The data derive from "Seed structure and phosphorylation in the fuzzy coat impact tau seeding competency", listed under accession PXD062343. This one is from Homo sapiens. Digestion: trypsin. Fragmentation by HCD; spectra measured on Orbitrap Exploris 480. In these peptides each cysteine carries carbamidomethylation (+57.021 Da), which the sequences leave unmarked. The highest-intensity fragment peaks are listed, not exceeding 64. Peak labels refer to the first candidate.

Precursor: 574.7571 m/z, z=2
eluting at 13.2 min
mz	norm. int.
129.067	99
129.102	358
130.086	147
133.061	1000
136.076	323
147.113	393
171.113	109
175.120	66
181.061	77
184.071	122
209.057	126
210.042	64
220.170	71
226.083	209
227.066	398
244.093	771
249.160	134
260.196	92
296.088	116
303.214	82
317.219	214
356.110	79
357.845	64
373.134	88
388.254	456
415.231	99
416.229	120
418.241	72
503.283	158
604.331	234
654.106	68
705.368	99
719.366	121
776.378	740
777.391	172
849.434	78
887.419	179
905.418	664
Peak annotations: {"internal AG": 129.067, "y1-H2O": 129.102, "y1-NH3": 130.086, "y1": 147.113, "internal GL": 171.113, "b2-H2O": 226.083, "b2-NH3": 227.066, "b2": 244.093, "y2": 260.196, "y3": 317.219, "b3-NH3": 356.110, "b3": 373.134, "y4": 388.254, "y5": 503.283, "y6": 604.331, "y7": 719.366, "y8": 776.378, "y9-H2O": 887.419, "y9": 905.418}
Proposed sequence: DQEGDTDAGLK (confident)
Molecular formula: C45H73N13O22 | Monoisotopic mass: 1147.4993 Da | Explained intensity: 65% | Cleavages seen: 9 of 10 | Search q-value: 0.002 | Taxon: Homo sapiens | Observed mass: 1147.500 Da | Specificity: one end was not made by the enzyme | Residues whose order the peaks leave open: D1-Q2